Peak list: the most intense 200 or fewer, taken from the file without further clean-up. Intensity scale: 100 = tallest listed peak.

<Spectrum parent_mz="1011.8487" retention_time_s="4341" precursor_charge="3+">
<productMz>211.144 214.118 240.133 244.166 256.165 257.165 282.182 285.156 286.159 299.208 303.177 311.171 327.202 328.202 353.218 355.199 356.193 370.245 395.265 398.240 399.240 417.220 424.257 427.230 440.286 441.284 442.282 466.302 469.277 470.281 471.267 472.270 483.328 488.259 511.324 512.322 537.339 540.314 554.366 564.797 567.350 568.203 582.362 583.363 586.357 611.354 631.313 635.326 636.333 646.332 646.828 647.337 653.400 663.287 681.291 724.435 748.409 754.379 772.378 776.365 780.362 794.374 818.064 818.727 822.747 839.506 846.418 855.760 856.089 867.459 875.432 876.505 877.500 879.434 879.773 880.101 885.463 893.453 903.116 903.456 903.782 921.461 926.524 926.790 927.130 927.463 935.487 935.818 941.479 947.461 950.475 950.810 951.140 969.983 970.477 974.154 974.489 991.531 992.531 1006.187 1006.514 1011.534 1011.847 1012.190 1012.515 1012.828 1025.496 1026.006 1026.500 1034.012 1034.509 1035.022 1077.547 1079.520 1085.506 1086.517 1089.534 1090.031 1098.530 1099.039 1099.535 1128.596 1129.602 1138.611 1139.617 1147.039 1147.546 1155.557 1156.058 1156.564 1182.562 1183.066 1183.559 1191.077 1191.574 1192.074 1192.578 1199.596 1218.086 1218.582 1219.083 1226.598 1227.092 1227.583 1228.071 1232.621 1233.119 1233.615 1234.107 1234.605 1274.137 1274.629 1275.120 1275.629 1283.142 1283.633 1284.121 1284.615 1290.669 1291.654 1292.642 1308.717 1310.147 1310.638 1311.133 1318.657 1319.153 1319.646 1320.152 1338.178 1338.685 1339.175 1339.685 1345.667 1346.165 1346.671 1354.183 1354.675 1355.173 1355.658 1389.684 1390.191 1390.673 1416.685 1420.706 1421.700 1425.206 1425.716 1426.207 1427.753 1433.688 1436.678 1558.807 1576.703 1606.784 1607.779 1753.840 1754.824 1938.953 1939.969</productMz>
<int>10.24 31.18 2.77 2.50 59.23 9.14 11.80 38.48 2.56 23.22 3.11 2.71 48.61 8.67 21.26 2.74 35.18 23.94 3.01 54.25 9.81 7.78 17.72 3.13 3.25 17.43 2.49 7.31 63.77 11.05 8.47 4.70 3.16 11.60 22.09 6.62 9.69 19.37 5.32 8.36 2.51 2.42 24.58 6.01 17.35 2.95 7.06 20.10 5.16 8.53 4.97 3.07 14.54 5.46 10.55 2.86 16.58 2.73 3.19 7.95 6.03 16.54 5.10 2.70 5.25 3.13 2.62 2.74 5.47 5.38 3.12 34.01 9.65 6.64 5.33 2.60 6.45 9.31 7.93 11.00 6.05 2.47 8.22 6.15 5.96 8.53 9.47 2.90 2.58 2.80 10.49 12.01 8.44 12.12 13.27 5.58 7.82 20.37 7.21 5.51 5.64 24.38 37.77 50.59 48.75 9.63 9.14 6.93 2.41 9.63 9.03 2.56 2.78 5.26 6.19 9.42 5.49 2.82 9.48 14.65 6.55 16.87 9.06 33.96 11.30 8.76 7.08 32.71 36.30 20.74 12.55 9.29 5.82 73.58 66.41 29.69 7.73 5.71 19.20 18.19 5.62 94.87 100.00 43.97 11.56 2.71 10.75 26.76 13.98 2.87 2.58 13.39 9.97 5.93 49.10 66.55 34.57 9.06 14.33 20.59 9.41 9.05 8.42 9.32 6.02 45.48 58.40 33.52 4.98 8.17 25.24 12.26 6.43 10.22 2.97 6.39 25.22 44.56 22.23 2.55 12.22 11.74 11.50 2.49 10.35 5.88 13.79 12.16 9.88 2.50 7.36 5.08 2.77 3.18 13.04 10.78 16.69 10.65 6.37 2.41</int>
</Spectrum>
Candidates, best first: {"LAAAAALAANEQGKFWEYHDKLFANQR": 0.99}
Mass error: -0.5 ppm; Bond coverage: 25 of 26; Source protein: DSBA-like thioredoxin domain protein (MXAN_3206, Q1D7G6); Taxon: Myxococcus xanthus; Measured neutral mass: 3032.524 Da; Order not shown by the fragments: Q26-R27
Fragment assignments: 214.118 (int AAA), 256.165 (b3), 285.156 (int AAAA), 286.159 (int AAAA iso1), 299.208 (a4), 303.177 (y2), 327.202 (b4), 370.245 (a5), 398.240 (b5), 399.240 (b5 iso1), 417.220 (y3), 441.284 (a6), 469.277 (b6), 470.281 (b6 iso1), 488.259 (y4), 554.366 (a7), 564.797 (y9^2+), 582.362 (b7), 583.363 (b7 iso1), 635.326 (y5), 636.333 (y5 iso1), 646.332 (y10^2+), 646.828 (y10^2+ iso1), 653.400 (b8), 724.435 (b9), 748.409 (y6), 876.505 (y7), 926.790 (y24^3+), 927.130 (y24^3+ iso1), 927.463 (y24^3+ iso2), 941.479 (y14^2+), 950.475 (y25^3+), 950.810 (y25^3+ iso1), 951.140 (y25^3+ iso2), 969.983 (y15^2+), 970.477 (y15^2+ iso1), 974.154 (y26^3+), 974.489 (y26^3+ iso1), 991.531 (y8), 992.531 (y8 iso1), 1006.187 (precursor-NH3^3+), 1006.514 (precursor-NH3^3+ iso1), 1011.847 (precursor^3+), 1025.496 (y16-NH3^2+), 1026.006 (y16-NH3^2+ iso1), 1026.500 (y16-NH3^2+ iso2), 1034.012 (y16^2+), 1034.509 (y16^2+ iso1), 1079.520 (b20^2+), 1089.534 (y17-H2O^2+), 1090.031 (y17-H2O^2+ iso1), 1098.530 (y17^2+), 1099.039 (y17^2+ iso1), 1099.535 (y17^2+ iso2), 1128.596 (y9), 1129.602 (y9 iso1), 1147.039 (y18-NH3^2+), 1147.546 (y18-NH3^2+ iso1), 1155.557 (y18^2+), 1156.058 (y18^2+ iso1), 1156.564 (y18^2+ iso2), 1182.562 (y19-NH3^2+), 1183.066 (y19-NH3^2+ iso1), 1183.559 (y19-NH3^2+ iso2), 1191.077 (y19^2+), 1191.574 (y19^2+ iso1), 1192.074 (y19^2+ iso2), 1192.578 (y19^2+ iso3), 1218.086 (y20-NH3^2+), 1218.582 (y20-NH3^2+ iso1), 1219.083 (y20-NH3^2+ iso2), 1226.598 (y20^2+), 1227.092 (y20^2+ iso1), 1274.137 (y21-H2O^2+), 1274.629 (y10-NH3), 1275.629 (y10-NH3 iso1), 1283.142 (y21^2+), 1283.633 (y21^2+ iso1), 1291.654 (y10), 1310.147 (y22-NH3^2+), 1310.638 (y22-NH3^2+ iso1), 1311.133 (y22-NH3^2+ iso2), 1318.657 (y22^2+), 1319.153 (y22^2+ iso1), 1319.646 (y22^2+ iso2), 1320.152 (y22^2+ iso3), 1345.667 (y23-NH3^2+), 1346.165 (y23-NH3^2+ iso1), 1346.671 (y23-NH3^2+ iso2), 1354.183 (y23^2+), 1354.675 (y23^2+ iso1), 1355.173 (y23^2+ iso2), 1389.684 (y24^2+), 1390.191 (y24^2+ iso1), 1416.685 (y25-NH3^2+), 1420.706 (y11), 1421.700 (y11 iso1), 1425.206 (y25^2+), 1425.716 (y25^2+ iso1), 1426.207 (y25^2+ iso2), 1427.753 (b15), 1606.784 (y12), 1607.779 (y12 iso1), 1753.840 (y13), 1938.953 (y15), 1939.969 (y15 iso1)

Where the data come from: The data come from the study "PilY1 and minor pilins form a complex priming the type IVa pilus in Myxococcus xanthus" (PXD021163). Source species: Myxococcus xanthus DK 1622. Digest: trypsin. Instrument of acquisition: Q Exactive.